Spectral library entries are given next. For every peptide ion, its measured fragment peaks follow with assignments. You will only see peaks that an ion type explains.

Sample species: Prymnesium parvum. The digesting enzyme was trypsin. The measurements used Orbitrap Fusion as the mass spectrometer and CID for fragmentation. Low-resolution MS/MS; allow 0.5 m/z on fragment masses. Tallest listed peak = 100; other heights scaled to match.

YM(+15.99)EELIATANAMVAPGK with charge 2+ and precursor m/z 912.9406
'301.1': 38 <y3+>;
'372.2': 23 <y4+>;
'471.5': 16 <y5+ or y10-H2O++>;
'682.3': 13 <b5+>;
'787.5': 14 <y8+>;
'795.2': 34 <b6+>;
'848.3': 13 <b7-H2O+>;
'858.4': 21 <y9+>;
'866.4': 34 <b7+>;
'903.8': 39 <prec-H2O++>;
'949.5': 18 <b8-H2O+>;
'959.6': 21 <y10+>;
'1030.5': 100 <y11+>;
'1143.8': 30 <y12+>;
'1256.8': 14 <y13+>;
'1453.7': 22 <b13+>
Confidence: firm

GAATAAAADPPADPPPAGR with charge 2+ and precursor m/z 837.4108
'372.1': 2 <b5+>;
'443.2': 2 <b6+>;
'496.3': 8 <b7-H2O+>;
'514.3': 6 <b7+>;
'567.3': 7 <b8-H2O+>;
'568.3': 1 <b8-H2O+ iso1>;
'585.3': 13 <b8+>;
'586.2': 4 <b8+ iso1>;
'594.4': 100 <y6+>;
'595.4': 21 <y6+ iso1>;
'682.3': 12 <b9-H2O+>;
'683.2': 1 <b9-H2O+ iso1>;
'700.4': 59 <b9+>;
'701.3': 14 <b9+ iso1>;
'709.3': 3 <y7+>;
'828.3': 4 <prec-H2O++>;
'877.5': 2 <y9+>;
'965.5': 7 <b12+>;
'974.5': 73 <y10+>;
'975.6': 32 <y10+ iso1>;
'1080.6': 46 <b13+>;
'1081.5': 19 <b13+ iso1>;
'1089.5': 12 <y11+>;
'1090.6': 6 <y11+ iso1>;
'1160.8': 4 <y12+>;
'1177.5': 2 <b14+>;
'1231.7': 4 <y13+>;
'1232.7': 3 <y13+ iso1>
Confidence: firm

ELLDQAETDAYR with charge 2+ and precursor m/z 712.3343
'215.2': 11 <a2+>;
'243.1': 10 <b2+>;
'338.2': 31 <y2+>;
'356.4': 9 <b3+>;
'409.3': 18 <y3+>;
'453.2': 25 <b4-H2O+>;
'471.2': 12 <b4+>;
'524.2': 42 <y4+>;
'534.7': 11 <y9++>;
'581.3': 35 <b5-H2O+>;
'591.3': 27 <y10++>;
'599.3': 24 <b5+>;
'625.4': 77 <y5+>;
'652.3': 53 <b6-H2O+>;
'670.4': 19 <b6+>;
'736.3': 6 <y6-H2O+>;
'754.4': 100 <y6+>;
'755.3': 6 <y6+ iso1>;
'781.3': 13 <b7-H2O+>;
'799.4': 16 <b7+>;
'825.4': 98 <y7+>;
'882.5': 12 <b8-H2O+>;
'936.4': 5 <y8-NH3+>;
'953.5': 42 <y8+>;
'1015.5': 6 <b9+>;
'1068.5': 93 <y9+>;
'1181.6': 22 <y10+>;
'1249.5': 9 <b11+>
Confidence: firm

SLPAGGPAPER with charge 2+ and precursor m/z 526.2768
'173.2': 3 <a2+>;
'201.1': 2 <b2+>;
'401.2': 1 <y3+>;
'426.2': 100 <b5+>;
'483.3': 2 <b6+>;
'517.3': 6 <prec-H2O++>;
'569.3': 4 <y5+>;
'626.3': 3 <y6+>;
'651.3': 1 <b8+>;
'683.3': 4 <y7+>;
'851.5': 9 <y9+>
Confidence: firm

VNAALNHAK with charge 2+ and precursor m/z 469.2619
'147.2': 3 <y1+>;
'197.0': 4 <b2-NH3+>;
'214.1': 18 <b2+>;
'218.2': 4 <y2+>;
'285.2': 12 <b3+>;
'441.3': 16 <a5+>;
'460.2': 100 <prec-H2O++>;
'582.4': 20 <y5+>;
'653.3': 28 <y6+>;
'724.5': 39 <y7+>;
'791.5': 9 <b8+>
Confidence: firm